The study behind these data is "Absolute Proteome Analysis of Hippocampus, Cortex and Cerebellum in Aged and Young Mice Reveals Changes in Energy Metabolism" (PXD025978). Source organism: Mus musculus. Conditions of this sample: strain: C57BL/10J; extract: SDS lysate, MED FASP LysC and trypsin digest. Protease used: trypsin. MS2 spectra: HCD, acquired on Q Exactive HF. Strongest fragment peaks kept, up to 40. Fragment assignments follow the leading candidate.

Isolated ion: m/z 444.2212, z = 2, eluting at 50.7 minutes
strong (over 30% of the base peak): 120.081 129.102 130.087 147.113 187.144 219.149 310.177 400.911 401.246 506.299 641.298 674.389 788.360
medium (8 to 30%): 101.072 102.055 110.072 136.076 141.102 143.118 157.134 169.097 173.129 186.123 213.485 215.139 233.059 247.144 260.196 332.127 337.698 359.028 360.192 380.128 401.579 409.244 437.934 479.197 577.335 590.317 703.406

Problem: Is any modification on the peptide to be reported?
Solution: No, none to report.

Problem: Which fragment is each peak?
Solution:
147.113	y1
310.177	y2
409.244	y3
641.298	y5
788.360	y6
247.144	b2
479.197	b4
129.102	y1-H2O
130.087	y1-NH3
219.149	a2
233.059	int CE
332.127	int CEV
380.128	int FCE
102.055	imm. E
120.081	imm. F
136.076	imm. Y

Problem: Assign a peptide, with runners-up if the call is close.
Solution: VFCEVYK
How sure: firm, 99%
Also possible: n/a

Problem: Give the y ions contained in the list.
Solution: y1, y2, y3, y5 and y6.

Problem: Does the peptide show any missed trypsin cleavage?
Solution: None present.